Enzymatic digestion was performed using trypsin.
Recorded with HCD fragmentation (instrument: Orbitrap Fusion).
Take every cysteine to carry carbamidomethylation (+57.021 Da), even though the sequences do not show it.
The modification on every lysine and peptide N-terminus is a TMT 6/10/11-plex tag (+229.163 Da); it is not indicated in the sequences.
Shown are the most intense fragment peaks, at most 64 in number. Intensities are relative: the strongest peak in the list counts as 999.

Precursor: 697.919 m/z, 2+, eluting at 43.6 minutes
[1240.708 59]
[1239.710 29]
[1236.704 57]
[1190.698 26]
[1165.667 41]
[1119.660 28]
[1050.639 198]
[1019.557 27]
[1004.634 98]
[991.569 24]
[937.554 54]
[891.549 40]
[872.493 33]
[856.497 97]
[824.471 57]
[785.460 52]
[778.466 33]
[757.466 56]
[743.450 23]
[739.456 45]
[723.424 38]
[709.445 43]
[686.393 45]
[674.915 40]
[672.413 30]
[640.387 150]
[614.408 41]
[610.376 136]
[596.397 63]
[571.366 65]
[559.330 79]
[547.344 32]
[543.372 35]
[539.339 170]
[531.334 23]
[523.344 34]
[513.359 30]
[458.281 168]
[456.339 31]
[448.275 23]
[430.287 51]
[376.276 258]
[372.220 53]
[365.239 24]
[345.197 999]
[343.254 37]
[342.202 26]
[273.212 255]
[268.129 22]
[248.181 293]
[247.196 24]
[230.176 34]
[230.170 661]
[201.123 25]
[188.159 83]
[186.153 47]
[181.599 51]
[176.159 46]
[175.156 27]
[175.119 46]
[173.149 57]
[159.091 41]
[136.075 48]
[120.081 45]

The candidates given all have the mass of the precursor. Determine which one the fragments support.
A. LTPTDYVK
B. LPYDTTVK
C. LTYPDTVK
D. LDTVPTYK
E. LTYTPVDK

D fits best. Matching the b and y ions to the spectrum gives 3 for A, 3 for B, 3 for C, 9 for D and 3 for E.

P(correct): 90%
Close rivals: LDTPVTYK (5%)
Fragment matches (best match): {"136.075": "Imm-Y", "230.170": "whole tag", "343.254": "b1", "376.276": "y1", "430.287": "a2", "458.281": "b2", "531.334": "a3", "539.339": "y2", "559.330": "b3", "640.387": "y3", "856.497": "b6", "937.554": "y6", "991.569": "a7", "1019.557": "b7"}